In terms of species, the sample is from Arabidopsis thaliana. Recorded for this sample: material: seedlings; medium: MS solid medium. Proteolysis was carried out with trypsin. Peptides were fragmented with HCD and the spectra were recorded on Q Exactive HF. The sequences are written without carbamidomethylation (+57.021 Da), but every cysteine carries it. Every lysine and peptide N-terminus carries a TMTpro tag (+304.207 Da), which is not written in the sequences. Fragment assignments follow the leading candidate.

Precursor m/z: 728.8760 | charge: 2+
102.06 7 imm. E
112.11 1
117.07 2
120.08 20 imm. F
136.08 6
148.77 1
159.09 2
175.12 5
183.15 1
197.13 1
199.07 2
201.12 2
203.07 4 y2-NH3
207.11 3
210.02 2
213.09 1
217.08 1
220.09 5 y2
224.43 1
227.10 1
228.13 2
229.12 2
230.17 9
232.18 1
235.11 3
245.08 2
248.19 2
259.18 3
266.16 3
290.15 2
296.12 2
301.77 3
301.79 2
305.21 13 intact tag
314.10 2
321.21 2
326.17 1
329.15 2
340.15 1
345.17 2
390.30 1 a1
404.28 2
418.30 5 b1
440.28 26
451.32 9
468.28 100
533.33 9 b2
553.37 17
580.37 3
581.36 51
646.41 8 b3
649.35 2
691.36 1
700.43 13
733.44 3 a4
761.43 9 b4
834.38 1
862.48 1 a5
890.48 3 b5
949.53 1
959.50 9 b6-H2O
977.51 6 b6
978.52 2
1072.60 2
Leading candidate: IDIDESLFSN
Probability correct: 99%
PTMs: only the fixed ones
Precursor error: -3.0 ppm
Backbone bonds with an ion: 7 of 9
Precursor neutral mass: 1455.737 Da
Order not fixed by the main ion series: L7-F8, S9-N10